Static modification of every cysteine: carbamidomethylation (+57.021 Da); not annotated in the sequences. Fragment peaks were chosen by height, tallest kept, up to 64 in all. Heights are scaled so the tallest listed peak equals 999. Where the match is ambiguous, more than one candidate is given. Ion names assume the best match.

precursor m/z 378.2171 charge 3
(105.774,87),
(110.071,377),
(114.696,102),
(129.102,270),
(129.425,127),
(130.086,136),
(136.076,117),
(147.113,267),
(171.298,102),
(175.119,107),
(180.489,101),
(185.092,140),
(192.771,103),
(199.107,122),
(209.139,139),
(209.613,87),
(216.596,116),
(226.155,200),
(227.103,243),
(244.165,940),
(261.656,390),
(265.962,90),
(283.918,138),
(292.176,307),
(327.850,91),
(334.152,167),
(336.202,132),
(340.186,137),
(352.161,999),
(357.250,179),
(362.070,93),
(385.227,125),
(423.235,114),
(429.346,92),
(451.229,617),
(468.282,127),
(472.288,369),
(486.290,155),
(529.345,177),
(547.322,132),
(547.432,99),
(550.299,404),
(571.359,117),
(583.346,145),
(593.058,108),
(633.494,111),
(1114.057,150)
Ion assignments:
147.113  y_1+ +K
244.165  y_2+ +P
357.250  y_3+ +L
486.290  y_4+ +E
583.346  y_5+ +P
292.176  y_5++
352.161  b_3+ +DVH
451.229  b_4+ +V
550.299  b_5+ +V
129.102  y_1-H2O+
130.086  y_1-NH3+
226.155  y_2-H2O+
468.282  y_4-H2O+
334.152  b_3-H2O+
423.235  a_4+
199.107  int(PE-CO)
227.103  int(PE)
336.202  int(VHV)
340.186  int(PEL)
110.071  imm(H)
Peptide call: DVHVVPELPK (confident, 99%)
Molecular formula: C52H85N13O15 | Precursor error: +0.6 ppm | Bond coverage: 7 of 9 | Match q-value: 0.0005 | Neutral mass: 1131.629 Da

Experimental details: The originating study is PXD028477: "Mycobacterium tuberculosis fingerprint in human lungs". Species in the dataset: Homo sapiens and Mycobacterium tuberculosis H37Rv. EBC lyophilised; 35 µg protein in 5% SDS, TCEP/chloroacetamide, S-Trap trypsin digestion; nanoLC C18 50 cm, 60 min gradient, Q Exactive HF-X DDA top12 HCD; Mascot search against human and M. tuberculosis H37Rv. Digestion protease: trypsin. Instrument | Q Exactive HF-X.